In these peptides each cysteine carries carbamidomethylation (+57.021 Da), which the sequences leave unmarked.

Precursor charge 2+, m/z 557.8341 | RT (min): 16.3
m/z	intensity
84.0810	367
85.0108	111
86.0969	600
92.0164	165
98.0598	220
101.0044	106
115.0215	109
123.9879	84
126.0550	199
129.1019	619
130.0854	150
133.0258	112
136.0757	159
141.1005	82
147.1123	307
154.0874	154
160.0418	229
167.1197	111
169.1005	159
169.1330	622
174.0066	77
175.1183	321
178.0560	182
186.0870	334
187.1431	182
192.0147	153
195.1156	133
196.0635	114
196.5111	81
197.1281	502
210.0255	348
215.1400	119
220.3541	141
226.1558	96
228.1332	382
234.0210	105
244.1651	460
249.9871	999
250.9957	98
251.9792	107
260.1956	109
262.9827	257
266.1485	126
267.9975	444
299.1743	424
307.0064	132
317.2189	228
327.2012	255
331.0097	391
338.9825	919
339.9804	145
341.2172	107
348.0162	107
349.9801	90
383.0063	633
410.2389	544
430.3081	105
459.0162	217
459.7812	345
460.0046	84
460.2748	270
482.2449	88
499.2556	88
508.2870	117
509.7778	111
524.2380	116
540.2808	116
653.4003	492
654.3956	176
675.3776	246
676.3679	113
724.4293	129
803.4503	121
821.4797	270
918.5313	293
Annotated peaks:
147.1123 y(1)
244.1651 y(2)
653.4003 y(6)
327.2012 y(6)^2
724.4293 y(7)
821.4797 y(8)
918.5313 y(9)
459.7812 y(9)^2
508.2870 y(10)^2
197.1281 b(2)
129.1019 y(1)-H2O
130.0854 y(1)-NH3
226.1558 y(2)-H2O
803.4503 y(8)-H2O
169.1330 a(2)
266.1485 internal PPA
410.2389 internal PPSK
84.0810 imm. K-NH3
460.2748 y(9)^2 13C
654.3956 y(6) 13C
Ranking:
- VPPPAPPSKPK, very high
Theoretical neutral mass: 1113.6546 Da; Mass error: -0.9 ppm; Bond coverage: 7 of 10; Species: Mus musculus; Measured neutral mass: 1113.654 Da

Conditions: The material is from Mus musculus. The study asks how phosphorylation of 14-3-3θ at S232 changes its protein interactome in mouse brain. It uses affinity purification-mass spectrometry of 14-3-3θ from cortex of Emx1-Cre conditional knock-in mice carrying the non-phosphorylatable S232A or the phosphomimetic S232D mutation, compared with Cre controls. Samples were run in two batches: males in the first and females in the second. The sample: material: cerebral cortex; genotype: 14-3-3θ S232A knock-in; sex: male; time: 3 months of age; extract: anti-14-3-3θ immunoprecipitation. Cleaved with trypsin. Spectra were recorded on LTQ Orbitrap Velos using HCD fragmentation.